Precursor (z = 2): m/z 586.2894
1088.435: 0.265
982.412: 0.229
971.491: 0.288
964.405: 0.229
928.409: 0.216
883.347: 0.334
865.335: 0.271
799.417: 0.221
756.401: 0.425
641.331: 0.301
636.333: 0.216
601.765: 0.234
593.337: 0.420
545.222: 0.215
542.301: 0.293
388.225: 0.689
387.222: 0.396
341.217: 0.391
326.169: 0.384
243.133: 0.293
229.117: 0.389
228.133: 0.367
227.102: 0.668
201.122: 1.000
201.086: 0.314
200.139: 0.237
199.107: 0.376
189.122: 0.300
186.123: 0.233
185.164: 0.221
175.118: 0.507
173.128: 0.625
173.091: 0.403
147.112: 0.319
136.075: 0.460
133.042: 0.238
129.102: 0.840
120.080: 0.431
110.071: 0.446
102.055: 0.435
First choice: AENTYTVFAR
Confidence in the match: medium
Identified fragments: 175.118 [y1], 593.337 [y5], 756.401 [y6], 971.491 [y8], 201.086 [b2], 173.091 [a2], 102.055 [immonium E], 120.080 [immonium F], 136.075 [immonium Y]

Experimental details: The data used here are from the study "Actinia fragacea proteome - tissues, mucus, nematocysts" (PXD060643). The sample material stems from Actinia fragacea. Conditions of this sample: extract: SDT buffer protein extract, trypsin digest. The peptides result from digestion with trypsin. MS instrument: Q Exactive HF.